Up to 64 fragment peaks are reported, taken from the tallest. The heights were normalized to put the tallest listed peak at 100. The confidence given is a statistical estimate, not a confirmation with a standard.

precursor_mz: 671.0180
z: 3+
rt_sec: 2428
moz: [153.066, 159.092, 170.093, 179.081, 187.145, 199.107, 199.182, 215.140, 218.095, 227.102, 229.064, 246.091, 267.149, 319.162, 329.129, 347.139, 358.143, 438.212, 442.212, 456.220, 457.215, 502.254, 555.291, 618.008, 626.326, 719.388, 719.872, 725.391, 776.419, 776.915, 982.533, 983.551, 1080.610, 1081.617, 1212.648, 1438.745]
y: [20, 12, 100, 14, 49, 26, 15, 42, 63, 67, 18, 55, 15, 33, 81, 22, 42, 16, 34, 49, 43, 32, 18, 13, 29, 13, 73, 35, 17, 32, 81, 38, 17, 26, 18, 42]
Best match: NMTIIPEMVGSIVAVHN(+0.98)GK - 95%
Mods: deamidation on N17
Formula: C87H147N23O27S2
Theoretical neutral mass: 2010.0278 Da
Intensity explained: 75%
Bonds covered: 12 of 18
Order taken from the database: N1-M2, P6-E7, G10-I12, N17-K19
Fragment ions: 982.533 is y(10), 329.129 is b(3)-H2O, 719.872 is y(14)^2, 227.102 is internal PE, 218.095 is a(2), 246.091 is b(2), 187.145 is internal TI-CO, 456.220 is y(4), 457.215 is internal PEMV, 1438.745 is y(14), 358.143 is internal PEM, 215.140 is internal TI, 725.391 is y(7), 442.212 is b(4)-H2O, 319.162 is y(3), 626.326 is y(6), 1081.617 is y(11), 199.107 is internal PE-CO, 347.139 is b(3), 1212.648 is y(12), 229.064 is b(2)-NH3, 555.291 is y(5), 776.419 is y(15)^2, 438.212 is y(4)-H2O

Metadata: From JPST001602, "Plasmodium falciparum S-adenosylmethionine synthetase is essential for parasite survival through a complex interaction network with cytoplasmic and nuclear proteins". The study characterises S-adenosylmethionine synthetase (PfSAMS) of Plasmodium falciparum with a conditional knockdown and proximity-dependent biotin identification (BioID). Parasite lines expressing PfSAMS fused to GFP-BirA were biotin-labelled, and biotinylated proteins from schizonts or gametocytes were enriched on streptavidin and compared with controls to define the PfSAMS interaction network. Enzymatic digestion was performed using trypsin. Fragment ions were generated by HCD.